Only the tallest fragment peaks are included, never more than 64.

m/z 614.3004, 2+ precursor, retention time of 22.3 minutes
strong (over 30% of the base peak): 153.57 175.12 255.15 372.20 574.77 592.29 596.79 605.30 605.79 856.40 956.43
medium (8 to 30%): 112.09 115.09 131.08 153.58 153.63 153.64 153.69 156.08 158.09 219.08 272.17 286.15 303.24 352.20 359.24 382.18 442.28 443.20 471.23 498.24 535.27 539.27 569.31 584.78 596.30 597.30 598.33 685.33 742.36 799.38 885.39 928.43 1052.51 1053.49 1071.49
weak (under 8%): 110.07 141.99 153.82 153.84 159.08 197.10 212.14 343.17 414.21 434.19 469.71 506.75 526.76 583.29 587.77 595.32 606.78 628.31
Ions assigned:
175.12: y1 +R
272.17: y2 +P
628.31: y8
685.33: y9 +G
343.17: y9^2
742.36: y10 +G
799.38: y11 +G
856.40: y12 +G
506.75: y13^2 +R
535.27: y14^2 +G
159.08: b2 +GT
372.20: b4 +GR
885.39: b13
443.20: b13^2
956.43: b14 +A
1053.49: b15 +P
158.09: y1-NH3
255.15: y2-NH3
498.24: y13-NH3^2
1052.51: y14-NH3
526.76: y14-NH3^2
434.19: b13-H2O^2
469.71: b14-H2O^2
131.08: a2
928.43: a14
605.30: precursor-H2O^2
605.79: precursor-NH3^2
112.09: imm R-NH3
Match: GTGRGGGGGGGGGAPR
Estimated probability: 99%
Other possibilities: none
PTMs: none
Calculated monoisotopic mass: 1226.5864 Da
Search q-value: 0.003

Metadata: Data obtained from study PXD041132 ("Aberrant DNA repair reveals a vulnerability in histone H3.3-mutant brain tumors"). The sample was obtained from Homo sapiens. Recorded for this sample: strain: U2OS; material: cells (histone gel bands from total extract). The proteins underwent trypsin digestion. MS/MS on Q Exactive HF, fragmentation by HCD.